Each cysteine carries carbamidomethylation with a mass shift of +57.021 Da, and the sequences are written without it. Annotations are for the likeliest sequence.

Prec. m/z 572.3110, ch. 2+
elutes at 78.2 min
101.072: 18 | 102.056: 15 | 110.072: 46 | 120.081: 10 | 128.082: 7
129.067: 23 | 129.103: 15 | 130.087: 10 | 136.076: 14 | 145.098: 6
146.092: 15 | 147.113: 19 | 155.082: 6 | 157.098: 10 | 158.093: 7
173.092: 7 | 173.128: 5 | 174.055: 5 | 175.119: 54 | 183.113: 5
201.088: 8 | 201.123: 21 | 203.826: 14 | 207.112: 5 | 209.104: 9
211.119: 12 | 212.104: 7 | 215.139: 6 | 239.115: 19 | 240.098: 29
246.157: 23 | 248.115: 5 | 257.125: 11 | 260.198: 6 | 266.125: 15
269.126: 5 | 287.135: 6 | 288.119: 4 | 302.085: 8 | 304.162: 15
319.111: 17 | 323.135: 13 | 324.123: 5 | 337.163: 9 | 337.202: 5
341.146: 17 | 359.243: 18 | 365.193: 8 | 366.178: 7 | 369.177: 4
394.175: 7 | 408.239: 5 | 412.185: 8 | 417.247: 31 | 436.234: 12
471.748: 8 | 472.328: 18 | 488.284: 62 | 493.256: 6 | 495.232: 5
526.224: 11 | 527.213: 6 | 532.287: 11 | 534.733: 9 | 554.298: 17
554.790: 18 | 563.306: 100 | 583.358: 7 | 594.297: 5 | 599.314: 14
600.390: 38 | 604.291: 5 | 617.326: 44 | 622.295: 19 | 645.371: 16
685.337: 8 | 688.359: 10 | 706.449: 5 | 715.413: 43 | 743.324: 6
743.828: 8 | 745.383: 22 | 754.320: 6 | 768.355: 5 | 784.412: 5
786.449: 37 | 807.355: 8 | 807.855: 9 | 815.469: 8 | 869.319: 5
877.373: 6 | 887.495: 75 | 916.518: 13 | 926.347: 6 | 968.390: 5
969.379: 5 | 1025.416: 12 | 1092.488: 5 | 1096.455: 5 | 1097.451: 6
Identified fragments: a1 at 101.07, y1-NH3 at 158.09, y1 at 175.12, b2-H2O at 239.12, b2-NH3 at 240.10, y2 at 246.16, b2 at 257.13, internal-TAD at 288.12, b3-NH3 at 341.15, y3 at 359.24, b4-NH3 at 412.19, y4 at 472.33, b5-H2O at 526.22, b5-NH3 at 527.21, precursor-H2O^2 at 563.31, y5-NH3 at 583.36, y5 at 600.39, y6 at 715.41, b7-NH3 at 768.36, y7 at 786.45, y8 at 887.50
Proposed peptide: QQTADQLLAR
Certainty: 0.99
Modifications: none
Elemental formula: C47H82N16O17
Calculated monoisotopic mass: 1142.6044 Da
Share of listed intensity explained: 38%
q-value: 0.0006
Source protein: Laminin subunit gamma-1 (LAMC1, P11047)
Residues: 1332-1341
Protein's organism: Homo sapiens
Measured neutral mass: 1142.607 Da
Residues the ladder does not order: none

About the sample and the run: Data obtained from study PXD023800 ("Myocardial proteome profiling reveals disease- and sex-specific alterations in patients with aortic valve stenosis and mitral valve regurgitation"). The sample derives from Homo sapiens. Digestion protease: trypsin. The technique used to fragment the peptides was HCD.